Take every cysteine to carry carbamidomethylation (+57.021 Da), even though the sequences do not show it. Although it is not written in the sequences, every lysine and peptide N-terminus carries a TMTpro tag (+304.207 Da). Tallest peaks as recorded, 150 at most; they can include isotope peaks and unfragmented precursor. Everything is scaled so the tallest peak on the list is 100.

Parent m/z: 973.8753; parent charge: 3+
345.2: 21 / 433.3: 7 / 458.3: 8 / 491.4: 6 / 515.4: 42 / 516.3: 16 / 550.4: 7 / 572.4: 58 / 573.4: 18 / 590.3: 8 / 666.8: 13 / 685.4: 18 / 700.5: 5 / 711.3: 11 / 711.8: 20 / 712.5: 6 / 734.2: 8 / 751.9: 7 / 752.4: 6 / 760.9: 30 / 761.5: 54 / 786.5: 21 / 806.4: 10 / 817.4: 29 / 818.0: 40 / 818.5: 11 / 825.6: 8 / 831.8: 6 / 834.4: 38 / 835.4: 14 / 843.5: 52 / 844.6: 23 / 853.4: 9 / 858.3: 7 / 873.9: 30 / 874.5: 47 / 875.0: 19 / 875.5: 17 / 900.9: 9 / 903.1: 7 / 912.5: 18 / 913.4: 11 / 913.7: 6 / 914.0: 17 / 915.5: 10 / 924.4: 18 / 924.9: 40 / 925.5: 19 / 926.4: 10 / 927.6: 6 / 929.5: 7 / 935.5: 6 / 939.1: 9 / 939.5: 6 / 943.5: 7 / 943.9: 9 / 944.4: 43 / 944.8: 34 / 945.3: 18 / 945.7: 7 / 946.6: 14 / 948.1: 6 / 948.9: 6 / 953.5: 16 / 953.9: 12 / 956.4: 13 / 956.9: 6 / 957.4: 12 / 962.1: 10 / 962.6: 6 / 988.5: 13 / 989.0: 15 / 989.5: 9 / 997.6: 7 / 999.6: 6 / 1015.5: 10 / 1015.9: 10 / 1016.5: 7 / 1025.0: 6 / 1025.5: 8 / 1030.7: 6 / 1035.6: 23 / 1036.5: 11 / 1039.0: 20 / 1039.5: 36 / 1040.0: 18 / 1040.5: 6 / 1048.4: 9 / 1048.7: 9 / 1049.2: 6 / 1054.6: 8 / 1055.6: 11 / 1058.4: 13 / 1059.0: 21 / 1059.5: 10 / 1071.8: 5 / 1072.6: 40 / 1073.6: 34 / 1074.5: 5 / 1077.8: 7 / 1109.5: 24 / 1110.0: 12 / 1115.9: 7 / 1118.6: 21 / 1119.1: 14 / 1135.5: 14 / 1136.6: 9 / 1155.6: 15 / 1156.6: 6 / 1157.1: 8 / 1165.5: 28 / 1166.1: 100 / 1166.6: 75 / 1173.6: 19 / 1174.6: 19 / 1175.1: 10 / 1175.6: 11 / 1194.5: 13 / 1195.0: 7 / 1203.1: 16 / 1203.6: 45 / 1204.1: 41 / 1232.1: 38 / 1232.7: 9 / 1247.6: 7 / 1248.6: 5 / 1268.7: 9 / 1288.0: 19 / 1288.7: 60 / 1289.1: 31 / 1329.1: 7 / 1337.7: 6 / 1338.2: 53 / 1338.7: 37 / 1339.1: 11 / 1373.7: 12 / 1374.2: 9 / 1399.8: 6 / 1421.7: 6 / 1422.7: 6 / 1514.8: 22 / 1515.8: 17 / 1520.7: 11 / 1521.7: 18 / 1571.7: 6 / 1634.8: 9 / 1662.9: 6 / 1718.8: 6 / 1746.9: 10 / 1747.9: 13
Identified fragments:
345.2: y3
458.3: y4
491.4: b2
515.4: y5
516.3: y5 isotope
572.4: y6
573.4: y6 isotope
590.3: b3
685.4: y7
700.5: y15 2+
786.5: y8
817.4: b14 2+ or b5-NH3
825.6: y9-H2O
834.4: b5
835.4: b5 isotope
843.5: y9
844.6: y9 isotope
873.9: b15 2+
924.9: b16 2+
944.4: y10 or b17-H2O 2+
989.0: b18 2+
997.6: y11-H2O
1015.5: y11
1039.5: b19 2+
1054.6: y12-H2O
1055.6: y12-NH3
1072.6: y12
1073.6: y12 isotope
1135.5: b8
1136.6: b8 isotope
1155.6: y13-H2O
1156.6: y13-H2O isotope
1173.6: y13
1175.1: b22 2+
1203.6: b23 2+
1232.1: b24 2+
1288.7: b25 2+
1338.2: b26 2+
1399.8: y15
1421.7: b12
1422.7: b12 isotope
1746.9: b15
1747.9: b15 isotope
Candidate sequences: {"SVVDEPGFGTGAVLITGATGTLGGLVAR": "secure"}
PTMs: only the fixed ones; Monoisotopic mass: 2918.6038 Da; Cleavages seen: 18 of 27; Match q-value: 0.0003; Protein's organism: Streptomyces formicae

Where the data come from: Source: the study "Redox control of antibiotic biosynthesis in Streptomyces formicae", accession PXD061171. The sample under study is from Streptomyces formicae. Experimental condition: material: whole-cell biomass; medium: SFM agar; time: 5 days growth. The peptides come from proteins digested with trypsin. These are CID spectra acquired on Orbitrap Eclipse. Expect fragment mass errors of up to 0.5 m/z.